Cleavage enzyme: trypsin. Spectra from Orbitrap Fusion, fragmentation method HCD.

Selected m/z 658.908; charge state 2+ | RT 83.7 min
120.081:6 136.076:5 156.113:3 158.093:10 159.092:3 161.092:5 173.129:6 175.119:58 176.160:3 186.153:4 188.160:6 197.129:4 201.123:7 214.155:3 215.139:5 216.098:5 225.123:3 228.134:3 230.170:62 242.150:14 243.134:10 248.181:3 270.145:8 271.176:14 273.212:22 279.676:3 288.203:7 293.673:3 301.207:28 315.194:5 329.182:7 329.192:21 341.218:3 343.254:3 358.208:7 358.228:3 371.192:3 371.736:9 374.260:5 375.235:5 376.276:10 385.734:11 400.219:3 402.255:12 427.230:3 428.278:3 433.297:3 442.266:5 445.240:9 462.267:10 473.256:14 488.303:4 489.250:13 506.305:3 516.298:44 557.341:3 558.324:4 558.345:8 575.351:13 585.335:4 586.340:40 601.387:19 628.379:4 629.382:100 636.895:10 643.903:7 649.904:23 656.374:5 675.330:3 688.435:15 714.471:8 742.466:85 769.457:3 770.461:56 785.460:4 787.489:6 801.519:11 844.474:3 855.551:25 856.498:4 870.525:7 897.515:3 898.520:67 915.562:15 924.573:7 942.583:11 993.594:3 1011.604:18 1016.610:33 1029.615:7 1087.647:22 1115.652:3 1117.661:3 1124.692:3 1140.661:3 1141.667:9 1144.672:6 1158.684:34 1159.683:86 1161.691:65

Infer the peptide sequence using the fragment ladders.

The precursor is at m/z 658.908, its charge is 2+, and its neutral mass is 1315.801 Da.

y ladder, starting at 19.018 for water plus a proton, read from the C-terminus:
y1 175.119: +156.101 = R
y2 288.203: +113.084 = L/I
y3 375.235: +87.032 = S
y4 462.267: +87.032 = S
y5 575.351: +113.084 = L/I
y6 688.435: +113.084 = L/I
y7 801.519: +113.084 = L/I
y8 915.562: +114.043 = N
y9 1016.610: +101.048 = T
Mass difference, last y ion to MH+: 300.20 = A with the terminal +229.16

b fragments, read from the N-terminus, starting with one proton (1.007):
b1 301.207: +300.200 = A with the terminal +229.16
b2 402.255: +101.048 = T
b3 516.298: +114.043 = N
b4 629.382: +113.084 = L/I
b5 742.466: +113.084 = L/I
b6 855.551: +113.085 = L/I
b7 942.583: +87.032 = S
b8 1029.615: +87.032 = S
Interval from the last b ion to the full peptide (MH+ less H2O): 269.18 = perhaps L/I + R (order unknown)

Peptide matched to the spectrum: [+229.1629]-ATNLIISSLR, computed mass 1315.803 Da. The mass differences alone cannot distinguish L from I.

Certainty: confident, 99%
What each peak is: {"158.093": "y1-NH3", "173.129": "internal IS-CO", "175.119": "y1", "201.123": "internal IS", "216.098": "internal TN", "228.134": "internal NL", "230.170": "tag ion", "271.176": "y2-NH3", "273.212": "a1", "288.203": "y2", "301.207": "b1", "329.182": "internal TNL", "341.218": "internal NLI", "358.208": "y3-NH3", "374.260": "a2", "375.235": "y3", "402.255": "b2", "442.266": "internal TNLI", "445.240": "y4-NH3", "462.267": "y4", "488.303": "a3", "516.298": "b3", "557.341": "y5-H2O", "558.324": "y5-NH3", "575.351": "y5", "601.387": "a4", "629.382": "b4", "649.904": "prec-H2O²⁺", "688.435": "y6", "714.471": "a5", "742.466": "b5", "801.519": "y7", "855.551": "b6", "915.562": "y8", "924.573": "b7-H2O", "942.583": "b7", "1011.604": "b8-H2O", "1016.610": "y9", "1029.615": "b8", "1124.692": "b9-H2O"}